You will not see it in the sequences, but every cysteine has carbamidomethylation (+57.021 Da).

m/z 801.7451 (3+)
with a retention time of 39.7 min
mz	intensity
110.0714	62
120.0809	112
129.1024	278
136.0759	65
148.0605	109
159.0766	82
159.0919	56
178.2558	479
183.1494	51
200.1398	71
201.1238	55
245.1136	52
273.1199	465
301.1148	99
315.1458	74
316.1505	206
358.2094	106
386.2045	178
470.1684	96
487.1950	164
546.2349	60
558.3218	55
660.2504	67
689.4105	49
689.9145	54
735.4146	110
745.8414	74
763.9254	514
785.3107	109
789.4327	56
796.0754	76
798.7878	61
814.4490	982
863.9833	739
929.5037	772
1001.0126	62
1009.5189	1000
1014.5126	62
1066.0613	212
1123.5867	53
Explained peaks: 148.0605: y1+, 159.0766: b2+, 201.1238: internal VT, 273.1199: b3+, 358.2094: a4+, 386.2045: b4+, 546.2349: b5+, 660.2504: b6-NH3+, 735.4146: y14++, 763.9254: y15++, 796.0754: parent-NH3+++, 814.4490: y16++, 863.9833: y17++, 929.5037: y18++, 1001.0126: y19-NH3++, 1009.5189: y19++, 1066.0613: y20++
Assignment: TGNLCMVTGGANLGRIGVITNRE
Estimated confidence: 0.90
Next best: none
Molecular formula: C98H171N33O33S2
Precursor mass error: -1.0 ppm
Intensity explained: 70%
Backbone bonds with an ion: 9 of 22
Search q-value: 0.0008
Taxon: Homo sapiens
Cleavage: one end was not made by the enzyme
Stretches of unproven order: T1-G2, G10-R22

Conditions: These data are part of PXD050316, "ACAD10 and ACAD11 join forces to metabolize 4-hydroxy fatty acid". Sample origin: Homo sapiens. Sample conditions: material: cell lysate affinity pull-down; extract: anti-HA pull-down. The digest was prepared with Glu-C. The measurements used Orbitrap Fusion Lumos as the mass spectrometer and HCD for fragmentation.